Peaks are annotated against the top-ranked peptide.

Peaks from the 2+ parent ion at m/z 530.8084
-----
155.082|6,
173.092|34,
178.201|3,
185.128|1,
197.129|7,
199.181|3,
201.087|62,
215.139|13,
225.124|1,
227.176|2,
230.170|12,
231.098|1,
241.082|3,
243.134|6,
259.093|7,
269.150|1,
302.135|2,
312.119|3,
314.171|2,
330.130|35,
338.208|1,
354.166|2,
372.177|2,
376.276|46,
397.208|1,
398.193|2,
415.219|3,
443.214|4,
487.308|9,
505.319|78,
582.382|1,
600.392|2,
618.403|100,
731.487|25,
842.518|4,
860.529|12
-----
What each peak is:
173.092	a(2)
199.181	int IL-28
201.087	b(2)
215.139	int EI-28
225.124	int EI-18
227.176	int IL
230.170	intact tag
231.098	int EE-28
241.082	int EE-18
243.134	int EI
259.093	int EE
302.135	a(3)
312.119	b(3)-18
330.130	b(3)
354.166	int EEI-18
372.177	int EEI
376.276	y(1)
415.219	a(4)
443.214	b(4)
487.308	y(2)-18
505.319	y(2)
600.392	y(3)-18
618.403	y(3)
731.487	y(4)
842.518	y(5)-18
860.529	y(5)
Suggested sequence: AEEILEK[TMT6plex] (very strong, 99%)
Modified residues: a TMT 6/10/11-plex tag on K7
Elemental formula: C44[13C]4H82N9[15N]O16
Calculated mass: 1059.6015 Da
Mass error: +0.7 ppm
Matched intensity: 95%
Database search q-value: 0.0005
Protein match: Large ribosomal subunit protein uL5 (Rpl11, Q9CXW4)
Location: 79-85

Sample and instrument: Organism of origin: Mus musculus. Recorded for this sample: run type: fraction series; material: liver; genotype: Hlcs floxed; time: 24 h fasted; tmt mix: eGFP-injected control and iCre-injected Hlcs liver knockout; fraction: 13. Proteolysis was carried out with trypsin. The instrument was Orbitrap Fusion Lumos, and the fragmentation method was HCD.